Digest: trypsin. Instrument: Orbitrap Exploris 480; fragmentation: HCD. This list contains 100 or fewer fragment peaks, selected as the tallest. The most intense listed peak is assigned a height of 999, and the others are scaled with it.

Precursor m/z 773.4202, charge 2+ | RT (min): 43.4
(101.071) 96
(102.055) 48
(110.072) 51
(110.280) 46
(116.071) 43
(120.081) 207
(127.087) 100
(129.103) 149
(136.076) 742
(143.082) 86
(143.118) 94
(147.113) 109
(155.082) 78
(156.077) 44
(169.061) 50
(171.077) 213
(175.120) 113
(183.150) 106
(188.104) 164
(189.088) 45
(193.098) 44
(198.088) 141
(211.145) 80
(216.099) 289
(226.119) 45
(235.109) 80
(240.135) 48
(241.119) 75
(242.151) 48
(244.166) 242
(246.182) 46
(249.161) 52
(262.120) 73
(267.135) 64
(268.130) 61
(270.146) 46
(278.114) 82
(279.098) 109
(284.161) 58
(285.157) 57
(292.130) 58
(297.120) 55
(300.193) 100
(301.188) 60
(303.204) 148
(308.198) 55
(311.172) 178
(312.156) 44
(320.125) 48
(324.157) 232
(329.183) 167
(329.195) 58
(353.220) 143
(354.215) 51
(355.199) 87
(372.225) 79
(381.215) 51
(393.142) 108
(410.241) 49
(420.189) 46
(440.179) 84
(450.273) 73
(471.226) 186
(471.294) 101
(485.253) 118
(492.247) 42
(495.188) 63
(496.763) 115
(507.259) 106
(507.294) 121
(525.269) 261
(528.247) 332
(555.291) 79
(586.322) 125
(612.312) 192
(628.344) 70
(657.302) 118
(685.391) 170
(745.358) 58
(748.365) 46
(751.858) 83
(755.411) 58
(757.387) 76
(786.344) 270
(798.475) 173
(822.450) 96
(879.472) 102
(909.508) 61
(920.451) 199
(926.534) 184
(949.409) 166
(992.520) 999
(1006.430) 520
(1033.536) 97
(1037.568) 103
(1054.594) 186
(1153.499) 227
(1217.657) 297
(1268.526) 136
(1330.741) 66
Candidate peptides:
1. NTLYQQIVDVQPK, confident, 99%
Error: +3.9 ppm | Measured neutral mass: 1544.826 Da | Cleavage: one end was not made by the enzyme | Order not fixed by the main ion series: N1-T2
Ions assigned: 101.071 is immonium Q, 129.103 is y1-H2O, 136.076 is immonium Y, 147.113 is y1, 188.104 is a2, 198.088 is b2-H2O, 216.099 is b2, 244.166 is y2, 301.188 is a3, 311.172 is b3-H2O, 312.156 is b3-NH3, 329.183 is b3, 354.215 is y3-H2O, 355.199 is y3-NH3, 372.225 is y3, 420.189 is internal YQQ, 471.294 is y4, 492.247 is b4, 586.322 is y5, 685.391 is y6, 748.365 is b6, 798.475 is y7, 909.508 is y8-NH3, 926.534 is y8, 1037.568 is y9-NH3, 1054.594 is y9, 1217.657 is y10, 1330.741 is y11